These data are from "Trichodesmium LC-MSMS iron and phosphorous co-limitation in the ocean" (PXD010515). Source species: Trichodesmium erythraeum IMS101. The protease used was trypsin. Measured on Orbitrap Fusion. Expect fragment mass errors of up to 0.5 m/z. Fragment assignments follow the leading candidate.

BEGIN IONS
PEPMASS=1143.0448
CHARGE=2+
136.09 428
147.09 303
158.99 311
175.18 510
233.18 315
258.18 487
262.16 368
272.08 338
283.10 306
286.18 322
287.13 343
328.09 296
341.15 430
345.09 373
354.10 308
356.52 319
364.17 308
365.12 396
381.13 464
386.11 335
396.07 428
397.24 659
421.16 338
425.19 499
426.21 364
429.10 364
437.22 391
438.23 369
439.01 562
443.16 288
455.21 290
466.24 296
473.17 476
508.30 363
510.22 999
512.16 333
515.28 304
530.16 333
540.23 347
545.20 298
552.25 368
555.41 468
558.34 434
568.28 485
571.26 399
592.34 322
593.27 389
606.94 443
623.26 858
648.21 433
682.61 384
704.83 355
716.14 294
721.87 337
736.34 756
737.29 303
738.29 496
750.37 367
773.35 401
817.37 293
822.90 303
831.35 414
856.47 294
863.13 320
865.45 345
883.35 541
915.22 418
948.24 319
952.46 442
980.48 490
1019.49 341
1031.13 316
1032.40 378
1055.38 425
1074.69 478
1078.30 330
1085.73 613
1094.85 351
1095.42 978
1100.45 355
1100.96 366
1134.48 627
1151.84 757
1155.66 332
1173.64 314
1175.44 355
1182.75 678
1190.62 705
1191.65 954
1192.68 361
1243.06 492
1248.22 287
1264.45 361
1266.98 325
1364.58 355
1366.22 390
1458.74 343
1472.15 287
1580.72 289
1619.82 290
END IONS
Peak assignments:
510.22 → y4
1095.42 → b9
623.26 → y5
736.34 → y6
1190.62 → y10
980.48 → b8
381.13 → b3-18
136.09 → imm(Y)
262.16 → y2
147.09 → y1
737.29 → y6 iso1
716.14 → b6
817.37 → b7
Proposed peptide: WPDGLM(ox)TYDPQTQILFTDK [very strong]
PTMs: oxidation on M6
Mass error: +1.3 ppm
Explained intensity: 17%
From protein: Flavin reductase-like, FMN-binding (Tery_0770, Q117X8)
Position in protein: 157-175
Neutral mass: 2284.075 Da
Residues whose order the peaks leave open: W1-M6, P10-Q13, F16-T17